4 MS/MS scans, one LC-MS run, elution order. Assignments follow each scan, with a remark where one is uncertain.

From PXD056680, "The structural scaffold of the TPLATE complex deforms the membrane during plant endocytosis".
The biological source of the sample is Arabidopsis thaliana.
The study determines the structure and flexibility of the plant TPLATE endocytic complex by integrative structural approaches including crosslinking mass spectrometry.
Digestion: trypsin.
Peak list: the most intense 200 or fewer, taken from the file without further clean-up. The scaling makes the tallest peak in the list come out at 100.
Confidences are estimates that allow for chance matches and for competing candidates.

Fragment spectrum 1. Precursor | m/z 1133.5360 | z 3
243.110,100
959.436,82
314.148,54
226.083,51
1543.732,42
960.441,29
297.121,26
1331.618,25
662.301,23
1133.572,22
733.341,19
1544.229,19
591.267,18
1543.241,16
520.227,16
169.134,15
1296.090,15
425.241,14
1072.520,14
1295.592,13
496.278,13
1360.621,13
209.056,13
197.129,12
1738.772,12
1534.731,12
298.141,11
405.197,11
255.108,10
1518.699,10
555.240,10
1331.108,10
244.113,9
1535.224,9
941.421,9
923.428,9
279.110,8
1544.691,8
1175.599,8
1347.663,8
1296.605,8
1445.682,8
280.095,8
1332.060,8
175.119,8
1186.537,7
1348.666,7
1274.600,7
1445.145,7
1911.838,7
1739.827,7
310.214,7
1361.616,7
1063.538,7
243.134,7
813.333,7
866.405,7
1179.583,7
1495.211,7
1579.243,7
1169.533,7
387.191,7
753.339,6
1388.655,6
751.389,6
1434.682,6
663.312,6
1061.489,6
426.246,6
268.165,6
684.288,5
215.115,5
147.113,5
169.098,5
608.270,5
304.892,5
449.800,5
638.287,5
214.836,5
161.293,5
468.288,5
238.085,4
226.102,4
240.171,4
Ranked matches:
  NQAPVLDAPFANHLGN[Deamidated]GYSASSNLPEAAADEEK: medium
  NQAPVLDAPFAN[Deamidated]HLGNGYSASSNLPEAAADEEK: very low
The peaks do not settle the modification site.
Fragment annotation, assuming the first:
| m/z | ion |
|---|---|
| 243.110 | b2 |
| 959.436 | y9 |
| 314.148 | b3 |
| 226.083 | b2-NH3 |
| 1543.732 | y30^2 13C |
| 960.441 | y9 13C |
| 297.121 | b3-NH3 |
| 1331.618 | y26^2 13C |
| 662.301 | y6 |
| 733.341 | y7 |
| 1544.229 | y30^2 13C2 |
| 591.267 | y5 |
| 1543.241 | y30^2 |
| 520.227 | y4 |
| 169.134 | internal PV-CO |
| 1296.090 | y25^2 13C |
| 425.241 | internal PVLD |
| 1072.520 | y10 |
| 1295.592 | y25^2 |
| 496.278 | internal PVLDA |
| 1360.621 | y13 |
| 197.129 | internal PV |
| 1738.772 | y17 |
| 1534.731 | y30-NH3^2 |
| 298.141 | internal PEA |
| 405.197 | y3 |
| 1518.699 | y15 |
| 555.240 | internal PEAAAD |
| 1331.108 | y26^2 |
| 244.113 | b2 13C |
| 1535.224 | y30-NH3^2 13C |
| 941.421 | y9-H2O |
| 310.214 | internal PVL |
| 1361.616 | y13 13C |
| 1169.533 | y11-NH3 |
| 387.191 | y3-H2O |
| 426.246 | internal PVLD 13C |
| 268.165 | internal APV |
| 215.115 | a2 |
| 147.113 | y1 |
| 169.098 | internal AP |

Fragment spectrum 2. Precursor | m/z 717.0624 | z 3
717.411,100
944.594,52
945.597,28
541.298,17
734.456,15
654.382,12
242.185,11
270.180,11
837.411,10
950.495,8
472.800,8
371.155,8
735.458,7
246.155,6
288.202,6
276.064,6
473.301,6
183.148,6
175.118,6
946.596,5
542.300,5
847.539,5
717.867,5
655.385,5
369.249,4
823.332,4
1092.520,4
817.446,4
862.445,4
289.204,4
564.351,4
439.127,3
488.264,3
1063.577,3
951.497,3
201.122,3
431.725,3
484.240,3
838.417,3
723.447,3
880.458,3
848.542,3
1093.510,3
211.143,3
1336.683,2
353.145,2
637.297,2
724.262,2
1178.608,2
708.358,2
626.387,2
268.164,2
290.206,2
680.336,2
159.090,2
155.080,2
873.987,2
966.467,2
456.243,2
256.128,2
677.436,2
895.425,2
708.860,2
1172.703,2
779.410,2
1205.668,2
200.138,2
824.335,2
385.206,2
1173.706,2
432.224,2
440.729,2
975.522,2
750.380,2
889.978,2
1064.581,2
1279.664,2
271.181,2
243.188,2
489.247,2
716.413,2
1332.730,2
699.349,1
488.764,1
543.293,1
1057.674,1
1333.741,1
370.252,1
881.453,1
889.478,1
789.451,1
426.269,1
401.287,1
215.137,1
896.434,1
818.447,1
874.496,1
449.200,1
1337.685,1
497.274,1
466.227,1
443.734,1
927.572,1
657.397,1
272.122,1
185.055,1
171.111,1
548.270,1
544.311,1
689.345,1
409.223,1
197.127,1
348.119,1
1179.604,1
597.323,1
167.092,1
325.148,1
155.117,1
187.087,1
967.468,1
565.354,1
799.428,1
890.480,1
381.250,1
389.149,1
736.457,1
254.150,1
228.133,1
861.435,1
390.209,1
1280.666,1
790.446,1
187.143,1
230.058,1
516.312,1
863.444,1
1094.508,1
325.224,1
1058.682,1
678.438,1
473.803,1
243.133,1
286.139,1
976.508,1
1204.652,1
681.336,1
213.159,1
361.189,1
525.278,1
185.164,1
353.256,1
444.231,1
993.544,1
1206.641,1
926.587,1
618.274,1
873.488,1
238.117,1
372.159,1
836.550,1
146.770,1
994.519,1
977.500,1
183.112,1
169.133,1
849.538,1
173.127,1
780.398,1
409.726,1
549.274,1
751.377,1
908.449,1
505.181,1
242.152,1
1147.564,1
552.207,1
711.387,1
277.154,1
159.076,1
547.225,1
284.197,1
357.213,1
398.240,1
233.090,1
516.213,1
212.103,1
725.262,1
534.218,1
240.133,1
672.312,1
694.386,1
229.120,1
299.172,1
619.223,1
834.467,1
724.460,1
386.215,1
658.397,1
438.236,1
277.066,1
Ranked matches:
  [Carbamidomethyl]-VIVGDLYC[Carbamidomethyl]DIPLGLYIIR: medium
Fragment annotation:
| m/z | ion |
|---|---|
| 944.594 | y8 |
| 945.597 | y8 13C |
| 541.298 | b5 |
| 734.456 | y6 |
| 654.382 | b6 |
| 242.185 | a2 |
| 270.180 | b2 |
| 472.800 | y8^2 |
| 735.458 | y6 13C |
| 288.202 | y2 |
| 276.064 | internal C[Carbamidomethyl]D |
| 473.301 | y8^2 13C |
| 183.148 | internal IP-CO |
| 175.118 | y1 |
| 946.596 | y8 13C2 |
| 542.300 | b5 13C |
| 847.539 | y7 |
| 655.385 | b6 13C |
| 369.249 | b3 |
| 817.446 | b7 |
| 564.351 | y4 |
| 439.127 | internal YC[Carbamidomethyl]D |
| 201.122 | internal DL-CO |
| 848.542 | y7 13C |
| 211.143 | internal IP |
| 626.387 | a6 |
| 268.164 | internal PLG |
| 677.436 | y5 |
| 1172.703 | y10 |
| 385.206 | internal IVGD |
| 1173.706 | y10 13C |
| 271.181 | b2 13C |
| 243.188 | a2 13C |
| 1332.730 | y11 |
| 1057.674 | y9 |
| 1333.741 | y11 13C |
| 370.252 | b3 13C |
| 789.451 | a7 |
| 426.269 | b4 |
| 401.287 | y3 |
| 818.447 | b7 13C |
| 449.200 | internal GDLY |
| 927.572 | y8-NH3 |
| 657.397 | internal PLGLYI |
| 272.122 | internal VGD |
| 171.111 | internal LG |
| 544.311 | internal PLGLY |
| 565.354 | y4 13C |
| 799.428 | b7-H2O |
| 381.250 | internal IPLG |
| 389.149 | internal C[Carbamidomethyl]DI |
| 736.457 | y6 13C2 |
| 1058.682 | y9 13C |
| 678.438 | y5 13C |
| 473.803 | y8^2 13C2 |
| 286.139 | internal GDL |
| 213.159 | internal IV |
| 185.164 | internal IV-CO |
| 849.538 | y7 13C2 |
| 711.387 | precursor-NH3^3 |
| 277.154 | internal LY |
| 284.197 | internal LGL |
| 229.120 | internal DL |
| 658.397 | internal PLGLYI 13C |
| 277.066 | internal C[Carbamidomethyl]D 13C |

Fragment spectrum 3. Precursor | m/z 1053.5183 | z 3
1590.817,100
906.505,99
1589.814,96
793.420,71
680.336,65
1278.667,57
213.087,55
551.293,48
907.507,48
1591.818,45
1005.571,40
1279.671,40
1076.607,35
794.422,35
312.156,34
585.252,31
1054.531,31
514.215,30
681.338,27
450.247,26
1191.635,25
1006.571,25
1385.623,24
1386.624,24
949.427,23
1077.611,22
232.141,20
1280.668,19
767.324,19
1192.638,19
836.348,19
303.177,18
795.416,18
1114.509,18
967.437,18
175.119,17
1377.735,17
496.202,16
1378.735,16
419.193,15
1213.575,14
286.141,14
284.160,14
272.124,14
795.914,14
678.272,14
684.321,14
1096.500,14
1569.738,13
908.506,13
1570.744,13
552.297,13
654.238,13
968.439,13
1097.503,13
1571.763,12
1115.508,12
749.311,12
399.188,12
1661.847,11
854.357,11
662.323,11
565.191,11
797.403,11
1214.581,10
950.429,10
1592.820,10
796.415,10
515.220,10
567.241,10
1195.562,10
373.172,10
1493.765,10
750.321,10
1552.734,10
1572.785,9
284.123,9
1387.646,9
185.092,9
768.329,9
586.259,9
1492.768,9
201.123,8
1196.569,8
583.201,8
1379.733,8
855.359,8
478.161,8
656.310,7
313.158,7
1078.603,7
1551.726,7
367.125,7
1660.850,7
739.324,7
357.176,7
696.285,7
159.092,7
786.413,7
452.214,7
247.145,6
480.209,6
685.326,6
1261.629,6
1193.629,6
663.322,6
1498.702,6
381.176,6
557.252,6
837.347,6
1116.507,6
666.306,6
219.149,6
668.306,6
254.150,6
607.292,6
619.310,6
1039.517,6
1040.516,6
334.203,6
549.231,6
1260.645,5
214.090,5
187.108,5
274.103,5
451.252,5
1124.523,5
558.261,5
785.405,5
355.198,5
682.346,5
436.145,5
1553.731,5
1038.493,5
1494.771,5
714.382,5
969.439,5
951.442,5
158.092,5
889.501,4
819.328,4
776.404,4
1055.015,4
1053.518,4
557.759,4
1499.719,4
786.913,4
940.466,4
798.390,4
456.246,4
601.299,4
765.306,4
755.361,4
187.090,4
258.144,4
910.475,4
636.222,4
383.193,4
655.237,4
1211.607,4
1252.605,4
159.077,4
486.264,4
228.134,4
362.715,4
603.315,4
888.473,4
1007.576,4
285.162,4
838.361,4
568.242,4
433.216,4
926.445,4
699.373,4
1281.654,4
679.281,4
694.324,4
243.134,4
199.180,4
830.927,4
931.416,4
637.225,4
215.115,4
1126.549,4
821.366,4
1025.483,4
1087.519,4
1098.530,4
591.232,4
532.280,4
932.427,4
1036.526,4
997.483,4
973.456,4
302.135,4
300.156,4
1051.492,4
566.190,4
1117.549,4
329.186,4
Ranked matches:
  ASEN[Ammonia-loss]GPDLSIFVGDLAPDVSDAVLLETFAGR: medium
Fragment annotation:
| m/z | ion |
|---|---|
| 1590.817 | y15 13C |
| 906.505 | y8 |
| 1589.814 | y15 |
| 793.420 | y7 |
| 680.336 | y6 |
| 1278.667 | y12 |
| 213.087 | internal PD |
| 551.293 | y5 |
| 907.507 | y8 13C |
| 1591.818 | y15 13C2 |
| 1005.571 | y9 |
| 1279.671 | y12 13C |
| 1076.607 | y10 |
| 794.422 | y7 13C |
| 312.156 | internal PDV |
| 585.252 | internal PDVSDA |
| 514.215 | internal PDVSD |
| 681.338 | y6 13C |
| 450.247 | y4 |
| 1191.635 | y11 |
| 1006.571 | y9 13C |
| 1385.623 | b14 |
| 1386.624 | b14 13C |
| 949.427 | b10-H2O |
| 1077.611 | y10 13C |
| 232.141 | y2 |
| 1280.668 | y12 13C2 |
| 767.324 | b8 |
| 1192.638 | y11 13C |
| 836.348 | b9-H2O |
| 303.177 | y3 |
| 795.416 | y15^2 |
| 1114.509 | b11 |
| 967.437 | b10 |
| 175.119 | y1 |
| 1377.735 | y13 |
| 1378.735 | y13 13C |
| 419.193 | internal FVGD |
| 1213.575 | b12 |
| 286.141 | internal GDL |
| 272.124 | internal VGD |
| 795.914 | y15^2 13C |
| 1096.500 | b11-H2O |
| 1569.738 | b16 |
| 908.506 | y8 13C2 |
| 1570.744 | b16 13C |
| 552.297 | y5 13C |
| 654.238 | b7 |
| 968.439 | b10 13C |
| 1097.503 | b11-H2O 13C |
| 1115.508 | b11 13C |
| 749.311 | b8-H2O |
| 399.188 | internal PDVS |
| 1661.847 | y16 13C |
| 854.357 | b9 |
| 662.323 | y6-H2O |
| 1214.581 | b12 13C |
| 950.429 | b10-H2O 13C |
| 1592.820 | y15 13C3 |
| 796.415 | y15^2 13C2 |
| 515.220 | internal PDVSD 13C |
| 1195.562 | b12-H2O |
| 373.172 | internal VSDA |
| 1493.765 | y14 13C |
| 750.321 | b8-H2O 13C |
| 1552.734 | b16-H2O 13C |
| 1572.785 | y15-NH3 |
| 284.123 | internal APD |
| 185.092 | internal PD-CO |
| 768.329 | b8 13C |
| 586.259 | internal PDVSDA 13C |
| 1492.768 | y14 |
| 201.123 | internal LS |
| 1196.569 | b12-H2O 13C |
| 1379.733 | y13 13C2 |
| 855.359 | b9 13C |
| 313.158 | internal PDV 13C |
| 1551.726 | b16-H2O |
| 367.125 | b4-H2O |
| 1660.850 | y16 |
| 739.324 | a8 |
| 357.176 | internal GDLA |
| 786.413 | y15-H2O^2 |
| 247.145 | internal FV |
| 663.322 | y6-H2O 13C |
| 1498.702 | b15 |
| 837.347 | b9-H2O 13C |
| 1116.507 | b11 13C2 |
| 219.149 | internal FV-CO |
| 214.090 | internal PD 13C |
| 187.108 | internal VS |
| 274.103 | internal SDA |
| 451.252 | y4 13C |
| 682.346 | y6 13C2 |
| 1553.731 | b16-H2O 13C2 |
| 1494.771 | y14 13C2 |
| 969.439 | b10 13C2 |
| 158.092 | y1-NH3 |
| 1053.518 | precursor^3 |
| 786.913 | y15-H2O^2 13C |
| 636.222 | b7-H2O |
| 383.193 | internal GPDL |
| 655.237 | b7 13C |
| 159.077 | b2 |
| 1007.576 | y9 13C2 |
| 433.216 | y4-NH3 |
| 243.134 | internal LE |
| 830.927 | y16^2 |
| 215.115 | y2-NH3 |
| 302.135 | internal DVS |
| 300.156 | internal DLA |

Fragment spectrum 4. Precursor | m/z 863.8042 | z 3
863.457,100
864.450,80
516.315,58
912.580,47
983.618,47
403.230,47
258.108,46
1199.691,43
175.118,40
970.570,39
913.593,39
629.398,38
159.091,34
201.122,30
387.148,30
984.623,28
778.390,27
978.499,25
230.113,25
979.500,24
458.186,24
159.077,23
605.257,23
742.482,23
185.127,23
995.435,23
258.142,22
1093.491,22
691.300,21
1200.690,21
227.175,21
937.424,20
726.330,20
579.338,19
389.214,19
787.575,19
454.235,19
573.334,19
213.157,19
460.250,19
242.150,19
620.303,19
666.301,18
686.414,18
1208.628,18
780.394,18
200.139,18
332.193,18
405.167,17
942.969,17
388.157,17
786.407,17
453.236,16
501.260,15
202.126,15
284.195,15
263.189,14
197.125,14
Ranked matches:
  [Carbamidomethyl]-AEEAFFNQVIALSEAGLLLLANAK: medium
Fragment annotation:
| m/z | ion |
|---|---|
| 516.315 | y5 |
| 912.580 | y9 |
| 983.618 | y10 |
| 403.230 | y4 |
| 258.108 | b2 |
| 1199.691 | y12 |
| 629.398 | y6 |
| 201.122 | y2-NH3 |
| 387.148 | b3 |
| 984.623 | y10 13C |
| 230.113 | a2 |
| 458.186 | b4 |
| 605.257 | b5 |
| 742.482 | y7 |
| 185.127 | internal IA |
| 1093.491 | b9 |
| 1200.690 | y12 13C |
| 227.175 | internal LL |
| 242.150 | internal AGL |
| 200.139 | y2-H2O |
| 332.193 | y3 |
| 284.195 | internal VIA |